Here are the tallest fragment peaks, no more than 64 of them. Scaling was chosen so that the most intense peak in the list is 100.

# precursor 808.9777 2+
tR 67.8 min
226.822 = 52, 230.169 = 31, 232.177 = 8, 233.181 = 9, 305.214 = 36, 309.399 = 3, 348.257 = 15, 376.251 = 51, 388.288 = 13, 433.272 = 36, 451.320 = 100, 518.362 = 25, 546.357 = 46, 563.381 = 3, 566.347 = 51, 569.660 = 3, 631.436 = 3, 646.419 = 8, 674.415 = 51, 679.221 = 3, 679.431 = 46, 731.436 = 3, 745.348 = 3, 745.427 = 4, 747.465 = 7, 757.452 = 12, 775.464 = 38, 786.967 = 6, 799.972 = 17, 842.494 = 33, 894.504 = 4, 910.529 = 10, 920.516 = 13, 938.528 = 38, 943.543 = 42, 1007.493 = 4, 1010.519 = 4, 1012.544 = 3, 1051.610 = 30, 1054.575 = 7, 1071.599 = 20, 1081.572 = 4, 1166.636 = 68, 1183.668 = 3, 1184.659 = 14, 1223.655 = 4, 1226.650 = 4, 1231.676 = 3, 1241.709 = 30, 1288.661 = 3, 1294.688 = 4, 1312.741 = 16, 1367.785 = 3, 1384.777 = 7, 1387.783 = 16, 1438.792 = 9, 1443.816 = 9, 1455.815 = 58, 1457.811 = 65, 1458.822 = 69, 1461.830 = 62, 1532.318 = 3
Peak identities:
451.320 y1
566.347 y2
679.431 y3
842.494 y4
943.543 y5
1071.599 y6
1241.709 y8
376.251 b1
433.272 b2
546.357 b3
674.415 b4
775.464 b5
938.528 b6
1051.610 b7
1166.636 b8
1054.575 y6-NH3
757.452 b5-H2O
920.516 b6-H2O
348.257 a1
518.362 a3
646.419 a4
747.465 a5
910.529 a6
799.972 precursor-H2O²⁺
305.214 whole tag
Proposed sequence: (tmtpro)-AGLQTYLDK(tmtpro) (99%)
Modified residues: a TMTpro tag on the N-terminus and a TMTpro tag on K9 | Theoretical neutral mass: 1615.9431 Da | Share of listed intensity explained: 62% | Backbone bonds with an ion: 8 of 8 | From protein: Aconitate hydratase (acnA, Q6MIH9) | Position in protein: 486-494 | Neutral mass: 1615.941 Da | Stretches of unproven order: none

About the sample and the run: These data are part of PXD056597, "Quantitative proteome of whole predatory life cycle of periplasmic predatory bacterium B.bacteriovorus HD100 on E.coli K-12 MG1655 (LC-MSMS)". Species: Bdellovibrio bacteriovorus HD100. Recorded for this sample: strain: HD100 and K-12 MG1655; material: cell pellet; genotype: wild type; medium: Ca/HEPES buffer. The peptides come from proteins digested with trypsin. What were the spectra measured on? Orbitrap Fusion Lumos.